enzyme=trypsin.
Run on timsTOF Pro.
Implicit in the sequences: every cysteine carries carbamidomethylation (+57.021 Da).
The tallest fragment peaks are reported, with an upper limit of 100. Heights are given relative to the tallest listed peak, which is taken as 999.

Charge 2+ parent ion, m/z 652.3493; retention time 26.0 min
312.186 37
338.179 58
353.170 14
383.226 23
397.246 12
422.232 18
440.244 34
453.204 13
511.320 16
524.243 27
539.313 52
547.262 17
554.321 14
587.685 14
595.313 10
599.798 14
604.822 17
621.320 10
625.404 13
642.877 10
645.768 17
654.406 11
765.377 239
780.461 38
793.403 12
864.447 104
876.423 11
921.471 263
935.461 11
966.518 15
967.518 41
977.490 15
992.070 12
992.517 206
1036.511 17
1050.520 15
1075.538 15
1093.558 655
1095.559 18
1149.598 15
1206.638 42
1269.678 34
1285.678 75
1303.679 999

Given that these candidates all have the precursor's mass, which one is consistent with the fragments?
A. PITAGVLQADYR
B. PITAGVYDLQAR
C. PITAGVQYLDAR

Answer: A
A count of matched b and y ions gives 15 for A, 10 for B and 10 for C.

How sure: 99%
Ion assignments:
m/z 312.19: b3
m/z 338.18: y2
m/z 383.23: b4
m/z 422.23: b5-H2O
m/z 440.24: b5
m/z 453.20: y3
m/z 511.32: a6
m/z 524.24: y4
m/z 539.31: b6
m/z 595.31: y11-NH3^2
m/z 765.38: y6
m/z 780.46: b8
m/z 864.45: y7
m/z 921.47: y8
m/z 966.52: b10
m/z 992.52: y9
m/z 1075.54: y10-H2O
m/z 1093.56: y10
m/z 1206.64: y11